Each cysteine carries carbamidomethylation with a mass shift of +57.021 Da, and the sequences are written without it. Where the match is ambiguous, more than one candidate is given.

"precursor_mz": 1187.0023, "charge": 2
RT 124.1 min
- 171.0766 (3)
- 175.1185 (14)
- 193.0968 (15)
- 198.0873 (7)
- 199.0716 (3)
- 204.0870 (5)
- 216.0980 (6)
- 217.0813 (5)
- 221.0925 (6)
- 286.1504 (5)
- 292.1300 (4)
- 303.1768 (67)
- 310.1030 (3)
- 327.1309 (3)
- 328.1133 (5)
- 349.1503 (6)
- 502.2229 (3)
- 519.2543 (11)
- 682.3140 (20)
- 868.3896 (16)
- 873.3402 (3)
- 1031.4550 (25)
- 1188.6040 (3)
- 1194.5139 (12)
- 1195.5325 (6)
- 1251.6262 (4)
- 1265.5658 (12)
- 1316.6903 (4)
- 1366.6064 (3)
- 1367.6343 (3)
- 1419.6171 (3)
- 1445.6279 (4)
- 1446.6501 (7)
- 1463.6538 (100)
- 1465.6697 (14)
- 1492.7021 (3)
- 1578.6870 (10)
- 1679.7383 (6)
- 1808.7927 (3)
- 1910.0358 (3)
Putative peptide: GYQSEETDPTAYYWYTDQR, firm, 99%
Modified residues: none
Mass error: +1.3 ppm
Bonds covered: 15 of 18
Species: Schistosoma mansoni
Order not fixed by the main ion series: G1-Y2, S4-E5, T16-D17
Fragment assignments: 175.1185 (y1), 303.1768 (y2), 519.2543 (y4), 682.3140 (y5), 868.3896 (y6), 1031.4550 (y7), 1194.5139 (y8), 1265.5658 (y9), 1366.6064 (y10), 1463.6538 (y11), 1578.6870 (y12), 1679.7383 (y13), 1808.7927 (y14), 221.0925 (b2), 349.1503 (b3), 286.1504 (y2-NH3), 502.2229 (y4-NH3), 1445.6279 (y11-H2O), 1446.6501 (y11-NH3), 193.0968 (a2), 198.0873 (internal-QS-H2O), 199.0716 (internal-SE-H2O), 216.0980 (internal-QS), 217.0813 (internal-SE), 292.1300 (internal-YQ), 327.1309 (internal-YY)

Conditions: Sample from Schistosoma mansoni. Sample details: material: male head; time: adult, 45 days after mouse infection; sex: male. Digestion of the proteins employed trypsin.